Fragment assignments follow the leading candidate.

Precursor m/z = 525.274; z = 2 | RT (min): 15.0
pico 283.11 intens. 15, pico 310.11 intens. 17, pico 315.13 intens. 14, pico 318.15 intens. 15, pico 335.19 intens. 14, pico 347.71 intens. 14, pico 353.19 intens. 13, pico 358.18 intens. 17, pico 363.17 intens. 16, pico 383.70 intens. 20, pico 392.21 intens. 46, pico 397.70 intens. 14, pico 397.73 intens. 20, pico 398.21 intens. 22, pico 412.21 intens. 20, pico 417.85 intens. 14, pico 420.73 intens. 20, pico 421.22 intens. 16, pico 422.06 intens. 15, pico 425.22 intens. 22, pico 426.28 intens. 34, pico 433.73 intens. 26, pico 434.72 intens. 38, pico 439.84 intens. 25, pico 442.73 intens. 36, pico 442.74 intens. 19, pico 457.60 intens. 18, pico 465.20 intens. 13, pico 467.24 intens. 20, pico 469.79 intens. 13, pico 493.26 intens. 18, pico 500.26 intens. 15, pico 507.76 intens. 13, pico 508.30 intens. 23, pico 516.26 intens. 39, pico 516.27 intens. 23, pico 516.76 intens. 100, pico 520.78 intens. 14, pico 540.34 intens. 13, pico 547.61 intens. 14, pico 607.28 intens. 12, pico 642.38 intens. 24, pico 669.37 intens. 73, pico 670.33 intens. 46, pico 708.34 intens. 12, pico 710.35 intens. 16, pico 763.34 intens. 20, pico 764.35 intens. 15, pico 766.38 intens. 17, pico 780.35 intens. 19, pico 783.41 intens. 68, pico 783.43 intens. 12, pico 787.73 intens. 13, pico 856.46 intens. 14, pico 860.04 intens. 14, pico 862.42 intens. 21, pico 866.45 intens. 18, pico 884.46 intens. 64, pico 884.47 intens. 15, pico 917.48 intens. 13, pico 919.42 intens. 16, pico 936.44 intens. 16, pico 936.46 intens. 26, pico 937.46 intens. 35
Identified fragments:
b6++ 335.19
b7++ 392.21
b4 426.28
b8-H2O++ 433.73
b8++ 442.73
precursor-H2O++ 516.26
precursor-NH3++ 516.76
b6 669.37
y6-NH3 763.34
b7-NH3 766.38
b7 783.41
a8 856.46
b8-H2O 866.45
b8 884.46
y8-NH3 919.42
y8 936.46
Possible sequences:
- IGVRNENTF | 0.99
Modifications: none; Chemical formula: C45H72N14O15; Calculated monoisotopic mass: 1048.5302 Da; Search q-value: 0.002; Species: Mus musculus; Neutral mass: 1048.533 Da; Order not fixed by the main ion series: G2-R4, N5-E6

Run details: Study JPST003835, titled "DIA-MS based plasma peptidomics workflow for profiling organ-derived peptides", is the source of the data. Origin (species): Mus musculus. Sample conditions: material: plasma; extract: endogenous peptide extract. The peptides were measured without protease digestion. Tandem mass spectra were obtained on timsTOF HT.